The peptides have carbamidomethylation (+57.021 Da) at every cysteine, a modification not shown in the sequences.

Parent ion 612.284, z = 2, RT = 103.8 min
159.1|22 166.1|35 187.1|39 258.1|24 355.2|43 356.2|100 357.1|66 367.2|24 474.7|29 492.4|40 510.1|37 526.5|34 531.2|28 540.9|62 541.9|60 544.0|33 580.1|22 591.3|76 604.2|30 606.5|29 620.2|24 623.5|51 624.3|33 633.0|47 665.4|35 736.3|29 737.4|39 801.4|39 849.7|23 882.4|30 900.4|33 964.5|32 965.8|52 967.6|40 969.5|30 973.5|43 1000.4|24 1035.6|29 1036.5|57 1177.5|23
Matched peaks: 166.1 y1, 591.3 y6, 801.4 b8, 900.4 b9, 258.1 b3-H2O, 355.2 b4-H2O, 882.4 b9-H2O, 969.5 b10-H2O, 604.2 precursor-NH3 2+
Sequence: SSTPEMPAVSAF
Confidence in the match: 90%
Other candidates: none close
Modifications: none
Calculated mass: 1222.5540 Da
Matched intensity: 22%
Bonds covered: 4 of 11
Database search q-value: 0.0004
Protein match: HMG box transcription factor BBX (BBX, Q8WY36)
Position in protein: 885-896
Taxon: Homo sapiens
Cleavage: one end was not made by the enzyme

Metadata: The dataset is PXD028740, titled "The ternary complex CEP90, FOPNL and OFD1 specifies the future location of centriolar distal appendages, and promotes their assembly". The material is from Homo sapiens. Experimental condition: strain: HEK293 Flp-In T-REx; material: centrosome-nucleus complexes; extract: streptavidin pull-down (BioID). Enzyme: trypsin. Spectra were recorded on Orbitrap Fusion using CID fragmentation. The fragment scans are low resolution (about ±0.5 m/z).